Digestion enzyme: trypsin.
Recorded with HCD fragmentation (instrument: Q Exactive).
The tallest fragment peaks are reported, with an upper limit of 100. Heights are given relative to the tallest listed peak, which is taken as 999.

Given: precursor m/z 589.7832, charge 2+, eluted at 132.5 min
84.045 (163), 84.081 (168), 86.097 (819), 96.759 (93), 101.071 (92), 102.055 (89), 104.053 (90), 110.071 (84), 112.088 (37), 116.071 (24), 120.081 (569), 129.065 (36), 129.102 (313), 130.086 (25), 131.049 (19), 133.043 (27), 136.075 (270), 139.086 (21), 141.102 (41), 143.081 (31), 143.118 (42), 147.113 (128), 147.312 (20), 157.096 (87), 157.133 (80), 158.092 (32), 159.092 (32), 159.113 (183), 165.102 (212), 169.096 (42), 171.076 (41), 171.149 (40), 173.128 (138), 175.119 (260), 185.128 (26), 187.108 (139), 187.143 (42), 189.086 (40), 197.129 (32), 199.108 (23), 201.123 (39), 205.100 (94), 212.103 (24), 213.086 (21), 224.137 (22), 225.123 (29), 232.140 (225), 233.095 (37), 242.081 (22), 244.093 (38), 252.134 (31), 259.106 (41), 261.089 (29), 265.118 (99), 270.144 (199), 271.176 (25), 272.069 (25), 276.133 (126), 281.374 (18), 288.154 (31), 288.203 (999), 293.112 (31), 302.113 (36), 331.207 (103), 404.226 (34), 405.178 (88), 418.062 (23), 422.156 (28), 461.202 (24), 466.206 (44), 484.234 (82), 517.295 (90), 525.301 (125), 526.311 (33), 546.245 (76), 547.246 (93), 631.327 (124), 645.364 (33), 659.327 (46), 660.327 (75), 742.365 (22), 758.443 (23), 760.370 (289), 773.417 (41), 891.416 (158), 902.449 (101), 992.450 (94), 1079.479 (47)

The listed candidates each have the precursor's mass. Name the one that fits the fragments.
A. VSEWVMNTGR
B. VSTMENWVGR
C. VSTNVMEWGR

Final answer: B, VSTMENWVGR.

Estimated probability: 0.99
Annotated peaks: [(84.045, "immonium E-H2O"), (102.055, "immonium E"), (104.053, "immonium M"), (112.088, "immonium R-NH3"), (158.092, "y1-NH3"), (159.092, "immonium W"), (159.113, "a2"), (169.096, "b2-H2O"), (175.119, "y1"), (187.108, "b2"), (232.140, "y2"), (270.144, "b3-H2O"), (288.154, "b3"), (331.207, "y3"), (517.295, "y4"), (631.327, "y5"), (742.365, "y6-H2O"), (760.370, "y6"), (891.416, "y7"), (992.450, "y8"), (1079.479, "y9")]